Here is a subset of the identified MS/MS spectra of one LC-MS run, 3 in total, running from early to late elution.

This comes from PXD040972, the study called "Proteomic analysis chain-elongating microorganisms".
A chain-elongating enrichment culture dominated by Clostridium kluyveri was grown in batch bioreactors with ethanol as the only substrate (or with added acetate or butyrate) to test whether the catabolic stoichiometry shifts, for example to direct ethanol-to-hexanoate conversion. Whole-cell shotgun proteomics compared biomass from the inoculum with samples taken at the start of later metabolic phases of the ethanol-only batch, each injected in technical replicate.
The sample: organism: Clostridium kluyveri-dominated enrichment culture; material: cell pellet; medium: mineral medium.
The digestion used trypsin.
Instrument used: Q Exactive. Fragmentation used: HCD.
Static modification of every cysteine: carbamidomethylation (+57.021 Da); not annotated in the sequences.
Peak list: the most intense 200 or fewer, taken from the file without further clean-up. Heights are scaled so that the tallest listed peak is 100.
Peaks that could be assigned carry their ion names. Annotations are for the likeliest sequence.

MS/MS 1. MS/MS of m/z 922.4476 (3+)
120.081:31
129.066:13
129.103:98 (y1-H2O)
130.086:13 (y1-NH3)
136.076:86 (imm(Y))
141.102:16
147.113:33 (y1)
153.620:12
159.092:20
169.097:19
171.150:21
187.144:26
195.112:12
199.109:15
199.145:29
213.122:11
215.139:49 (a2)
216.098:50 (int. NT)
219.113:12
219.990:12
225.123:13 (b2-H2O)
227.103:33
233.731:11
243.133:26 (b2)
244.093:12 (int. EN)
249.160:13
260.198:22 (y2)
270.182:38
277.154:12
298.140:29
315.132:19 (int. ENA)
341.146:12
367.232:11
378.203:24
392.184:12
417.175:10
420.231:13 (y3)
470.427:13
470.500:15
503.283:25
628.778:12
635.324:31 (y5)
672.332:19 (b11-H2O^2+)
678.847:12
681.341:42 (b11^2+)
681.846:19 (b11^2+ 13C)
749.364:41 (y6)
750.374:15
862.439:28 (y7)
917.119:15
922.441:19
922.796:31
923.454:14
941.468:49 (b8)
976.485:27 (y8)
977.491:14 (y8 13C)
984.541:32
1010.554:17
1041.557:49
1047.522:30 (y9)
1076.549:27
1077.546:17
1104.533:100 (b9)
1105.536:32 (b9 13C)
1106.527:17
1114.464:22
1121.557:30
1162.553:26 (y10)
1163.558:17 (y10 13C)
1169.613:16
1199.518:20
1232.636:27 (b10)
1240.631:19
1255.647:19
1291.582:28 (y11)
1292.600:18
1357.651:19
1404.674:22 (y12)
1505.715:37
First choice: LELDRENAYKELEDANINNTCLK [high, 99%]
Formula: C116H189N33O43S | Monoisotopic mass: 2764.3338 Da | Mass error: -4.6 ppm | Neutral mass: 2764.321 Da

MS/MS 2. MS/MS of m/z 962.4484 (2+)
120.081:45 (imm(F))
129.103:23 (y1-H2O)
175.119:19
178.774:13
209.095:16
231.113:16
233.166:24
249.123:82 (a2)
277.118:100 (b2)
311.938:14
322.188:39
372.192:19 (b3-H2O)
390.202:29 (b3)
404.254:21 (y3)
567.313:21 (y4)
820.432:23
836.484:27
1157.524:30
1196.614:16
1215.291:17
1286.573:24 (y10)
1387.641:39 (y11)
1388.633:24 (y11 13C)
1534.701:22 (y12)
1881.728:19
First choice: EFIFTEGEQEFYKEK [fairly high, 90%]
Formula: C90H126N18O29 | Monoisotopic mass: 1922.8938 Da | Mass error: -6.0 ppm | Neutral mass: 1922.882 Da

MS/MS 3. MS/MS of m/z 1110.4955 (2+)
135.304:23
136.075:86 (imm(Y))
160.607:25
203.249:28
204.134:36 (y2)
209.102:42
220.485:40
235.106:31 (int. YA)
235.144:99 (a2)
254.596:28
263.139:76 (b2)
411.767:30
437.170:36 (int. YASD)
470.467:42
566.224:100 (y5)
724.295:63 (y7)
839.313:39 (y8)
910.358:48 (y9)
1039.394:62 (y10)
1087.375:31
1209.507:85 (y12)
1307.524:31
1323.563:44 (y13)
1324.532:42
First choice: VYASDFTLNGIEADSASCDGK [fairly high, 90%]
Formula: C93H142N24O37S | Monoisotopic mass: 2218.9688 Da | Mass error: +3.4 ppm | Neutral mass: 2218.976 Da